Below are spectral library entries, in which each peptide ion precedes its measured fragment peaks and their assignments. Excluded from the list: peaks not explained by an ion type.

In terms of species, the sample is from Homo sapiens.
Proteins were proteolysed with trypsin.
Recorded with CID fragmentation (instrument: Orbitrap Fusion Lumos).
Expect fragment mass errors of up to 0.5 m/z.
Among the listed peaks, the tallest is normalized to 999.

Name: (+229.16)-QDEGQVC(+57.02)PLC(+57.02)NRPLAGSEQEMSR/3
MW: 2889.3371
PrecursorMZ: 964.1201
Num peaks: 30
358.2 95 b1
393.3 90 y3
473.3 419 b2
474.3 88 b2 13C
602.3 160 b3
650.3 189 y5
787.4 229 b5
788.4 79 b5 13C
844.2 371 b12^2
886.5 184 b6
887.5 128 b6 13C
923.5 394 y8
924.5 99 y8 13C
949.4 75 b14^2
985.0 73 b15^2
994.6 160 y9 or y17-NH3^2
1003.2 145 y17^2
1013.2 76 b16^2
1046.5 208 b7
1047.5 104 b7 13C
1052.9 180 y18^2
1121.4 335 b18^2
1145.4 547 y20^2
1185.4 125 b19^2
1204.7 461 y11
1205.6 319 y11 13C
1210.0 999 y21^2
1249.9 406 b20^2
1267.5 498 y22^2
1358.5 135 b22^2
P(correct): 99%

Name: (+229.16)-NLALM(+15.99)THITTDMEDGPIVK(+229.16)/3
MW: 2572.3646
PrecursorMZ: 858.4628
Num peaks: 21
376.3 331 y1
475.3 185 y2
514.0 214 b7^2
559.4 208 y8^2
570.4 253 b8^2 or y3-H2O
685.5 430 y4
686.5 160 y4 13C
729.2 746 b11^2
742.6 892 y5
743.5 459 y5 13C
785.5 175 b12-H2O^2
788.4 183 b5
794.7 371 b12^2
843.1 855 y13^2
889.6 152 b6
916.8 999 b14^2
986.6 160 y7
1117.7 228 y8
1118.6 192 y8 13C
1434.6 317 y11
1435.7 183 y11 13C
P(correct): 99%

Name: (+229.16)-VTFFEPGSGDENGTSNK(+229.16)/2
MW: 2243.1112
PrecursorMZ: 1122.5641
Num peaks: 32
376.2 58 y1
412.3 30 b2-H2O
430.3 126 b2
577.4 165 y3 or b3
696.7 140 y12^2
724.5 184 b4
735.6 89 y5
825.6 94 y14-H2O^2 or a5
849.5 40 y6
853.5 758 b5
854.5 527 b5 13C
961.6 38 y7-NH3
978.6 266 y7
1007.6 58 b7
1150.6 52 y9
1151.7 29 b9
1220.7 27 y10-NH3
1238.7 88 a10
1266.7 135 b10
1294.5 41 y11
1373.7 40 y12-H2O
1391.7 999 y12
1392.7 890 y12 13C
1395.8 40 b11
1502.7 40 y13-H2O
1503.6 131 y13-NH3
1504.6 28 y13-NH3 13C
1509.8 78 b12
1510.6 52 b12 13C
1520.8 59 y13
1898.9 34 y16-NH3
1915.8 36 y16
P(correct): 99%

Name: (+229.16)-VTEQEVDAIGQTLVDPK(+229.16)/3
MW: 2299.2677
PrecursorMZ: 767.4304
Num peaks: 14
376.3 587 y1
377.4 133 y1 13C
473.3 999 y2
551.6 136 b8^2
588.4 537 y3
608.2 198 b9^2
687.5 523 y4 or b4
751.2 447 b12^2
800.6 143 y5
857.3 496 b14^2
905.6 166 b15-H2O^2
914.7 127 b15^2
915.5 204 b6
1214.7 146 b9
P(correct): 99%